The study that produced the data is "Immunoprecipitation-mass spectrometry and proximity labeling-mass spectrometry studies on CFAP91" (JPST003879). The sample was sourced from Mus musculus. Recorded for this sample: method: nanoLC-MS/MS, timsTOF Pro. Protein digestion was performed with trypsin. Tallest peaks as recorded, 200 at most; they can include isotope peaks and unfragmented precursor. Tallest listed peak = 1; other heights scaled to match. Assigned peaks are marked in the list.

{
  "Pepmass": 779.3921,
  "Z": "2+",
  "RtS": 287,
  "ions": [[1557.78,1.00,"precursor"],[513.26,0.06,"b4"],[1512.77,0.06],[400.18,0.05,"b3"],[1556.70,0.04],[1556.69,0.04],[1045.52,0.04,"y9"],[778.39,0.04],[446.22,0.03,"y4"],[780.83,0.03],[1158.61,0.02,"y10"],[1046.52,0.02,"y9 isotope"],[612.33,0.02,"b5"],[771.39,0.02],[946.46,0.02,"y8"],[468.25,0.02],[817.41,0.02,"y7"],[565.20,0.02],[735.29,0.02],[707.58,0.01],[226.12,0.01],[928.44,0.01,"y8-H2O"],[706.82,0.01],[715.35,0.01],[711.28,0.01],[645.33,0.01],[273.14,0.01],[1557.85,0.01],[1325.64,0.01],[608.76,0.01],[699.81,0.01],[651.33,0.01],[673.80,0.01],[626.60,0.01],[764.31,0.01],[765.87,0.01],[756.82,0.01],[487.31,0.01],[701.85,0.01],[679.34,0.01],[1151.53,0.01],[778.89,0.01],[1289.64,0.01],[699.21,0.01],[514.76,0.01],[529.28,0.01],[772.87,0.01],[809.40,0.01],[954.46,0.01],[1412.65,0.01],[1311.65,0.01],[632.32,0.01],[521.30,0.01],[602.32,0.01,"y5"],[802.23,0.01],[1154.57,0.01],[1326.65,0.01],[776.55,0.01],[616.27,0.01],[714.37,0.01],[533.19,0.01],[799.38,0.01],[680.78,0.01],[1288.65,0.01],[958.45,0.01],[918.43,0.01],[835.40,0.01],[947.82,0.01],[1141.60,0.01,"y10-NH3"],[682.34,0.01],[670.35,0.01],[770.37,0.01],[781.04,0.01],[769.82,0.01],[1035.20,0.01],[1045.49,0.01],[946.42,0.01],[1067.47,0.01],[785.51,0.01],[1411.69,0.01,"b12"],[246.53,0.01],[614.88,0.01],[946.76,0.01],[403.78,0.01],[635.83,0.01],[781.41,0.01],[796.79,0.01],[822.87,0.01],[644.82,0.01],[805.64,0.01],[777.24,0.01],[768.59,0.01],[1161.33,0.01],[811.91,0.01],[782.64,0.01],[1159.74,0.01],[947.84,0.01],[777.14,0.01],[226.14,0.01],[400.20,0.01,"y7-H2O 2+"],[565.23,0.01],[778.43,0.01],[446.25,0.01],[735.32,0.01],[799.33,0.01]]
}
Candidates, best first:
* [Carbamidomethyl]-VNEIVETNRPDSK, probability 0.35
* other, probability 0.65